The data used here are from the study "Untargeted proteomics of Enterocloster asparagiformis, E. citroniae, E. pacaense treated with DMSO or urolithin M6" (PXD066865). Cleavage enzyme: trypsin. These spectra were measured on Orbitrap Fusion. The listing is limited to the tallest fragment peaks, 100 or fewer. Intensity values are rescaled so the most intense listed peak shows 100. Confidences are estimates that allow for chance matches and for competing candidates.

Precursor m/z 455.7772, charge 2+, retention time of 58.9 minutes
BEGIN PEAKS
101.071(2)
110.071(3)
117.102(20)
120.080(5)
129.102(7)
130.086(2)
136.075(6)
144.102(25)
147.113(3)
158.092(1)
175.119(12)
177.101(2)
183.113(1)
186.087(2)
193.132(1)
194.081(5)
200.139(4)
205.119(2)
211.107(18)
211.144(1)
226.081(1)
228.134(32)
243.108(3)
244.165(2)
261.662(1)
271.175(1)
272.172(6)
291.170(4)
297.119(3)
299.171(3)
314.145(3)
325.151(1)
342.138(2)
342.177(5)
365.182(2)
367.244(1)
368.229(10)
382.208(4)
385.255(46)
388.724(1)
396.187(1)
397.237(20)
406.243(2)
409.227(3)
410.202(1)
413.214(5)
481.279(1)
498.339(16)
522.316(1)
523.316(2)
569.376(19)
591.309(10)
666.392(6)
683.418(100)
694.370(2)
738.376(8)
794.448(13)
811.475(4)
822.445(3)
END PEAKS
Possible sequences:
1) VQNAIPLR	firm
PTMs: none
Theoretical neutral mass: 909.5396 Da
Error: +0.3 ppm
Explained intensity: 66%
Bonds covered: 6 of 7
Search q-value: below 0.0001
Measured neutral mass: 909.540 Da
Order not fixed by the main ion series: P6-L7
Peak identities:
175.12	y1
385.26	y3
498.34	y4
569.38	y5
683.42	y6
811.48	y7
406.24	y7(2+)
228.13	b2
342.18	b3
413.21	b4
158.09	y1-NH3
271.18	y2-NH3
367.24	y3-H2O
368.23	y3-NH3
666.39	y6-NH3
794.45	y7-NH3
211.11	b2-NH3
325.15	b3-NH3
396.19	b4-NH3
200.14	a2
186.09	int(NA)
211.14	int(IP)
243.11	int(QN)
299.17	int(NAI)
314.15	int(QNA)
101.07	imm. Q